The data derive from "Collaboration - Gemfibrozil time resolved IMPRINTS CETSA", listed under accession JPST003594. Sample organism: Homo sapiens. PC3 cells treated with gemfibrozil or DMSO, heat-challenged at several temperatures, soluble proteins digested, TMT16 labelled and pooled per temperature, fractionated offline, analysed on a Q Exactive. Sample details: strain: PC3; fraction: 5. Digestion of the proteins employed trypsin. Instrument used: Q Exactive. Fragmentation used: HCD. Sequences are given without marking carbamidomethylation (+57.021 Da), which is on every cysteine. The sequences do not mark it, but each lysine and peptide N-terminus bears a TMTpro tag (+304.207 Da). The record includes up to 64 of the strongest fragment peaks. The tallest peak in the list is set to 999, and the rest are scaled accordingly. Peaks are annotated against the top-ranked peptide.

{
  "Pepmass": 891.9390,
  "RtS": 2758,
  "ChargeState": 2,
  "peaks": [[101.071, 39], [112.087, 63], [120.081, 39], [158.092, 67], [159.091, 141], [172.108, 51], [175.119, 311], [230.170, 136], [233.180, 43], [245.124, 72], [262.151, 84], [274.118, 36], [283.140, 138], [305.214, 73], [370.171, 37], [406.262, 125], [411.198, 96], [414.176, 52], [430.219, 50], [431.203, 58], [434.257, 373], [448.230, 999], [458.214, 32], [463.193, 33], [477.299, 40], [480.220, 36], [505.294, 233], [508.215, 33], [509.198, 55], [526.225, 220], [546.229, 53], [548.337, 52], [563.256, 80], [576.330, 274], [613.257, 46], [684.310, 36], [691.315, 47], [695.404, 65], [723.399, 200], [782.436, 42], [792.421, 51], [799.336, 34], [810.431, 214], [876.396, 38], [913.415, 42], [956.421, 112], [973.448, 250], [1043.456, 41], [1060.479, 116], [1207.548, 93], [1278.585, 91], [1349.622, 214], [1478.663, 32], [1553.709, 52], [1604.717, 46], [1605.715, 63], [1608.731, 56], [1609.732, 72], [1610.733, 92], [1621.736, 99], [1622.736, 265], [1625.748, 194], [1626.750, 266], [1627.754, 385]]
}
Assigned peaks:
- y_1, 175.12
- y_2, 262.15
- y_3, 448.23
- y_4, 563.26
- y_5, 691.32
- y_7, 876.40
- y_8, 973.45
- y_9, 1060.48
- y_10, 1207.55
- y_11, 1278.59
- y_12, 1349.62
- b_1, 434.26
- b_2, 505.29
- b_3, 576.33
- b_4, 723.40
- b_5, 810.43
- y_1-NH3, 158.09
- y_2-NH3, 245.12
- y_3-H2O, 430.22
- y_3-NH3, 431.20
- y_4-NH3, 546.23
- y_8-NH3, 956.42
- y_9-NH3, 1043.46
- b_5-H2O, 792.42
- a_1, 406.26
- a_2, 477.30
- a_3, 548.34
- a_4, 695.40
- a_5, 782.44
- int. WS, 274.12
- int. PGQ, 283.14
- int. SPGQ, 370.17
- int. PGQQ, 411.20
- int. PGQQD, 526.23
- imm. Q, 101.07
- imm. R-NH3, 112.09
- imm. F, 120.08
- imm. W, 159.09
- intact tag, 305.21
Leading candidate: EAAFSPGQQDWSR, probability 99%
Formula: C72[13C]7H116N20[15N]2O25
Monoisotopic mass: 1781.8658 Da
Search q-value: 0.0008
From protein: 182 kDa tankyrase-1-binding protein (TNKS1BP1, Q9C0C2)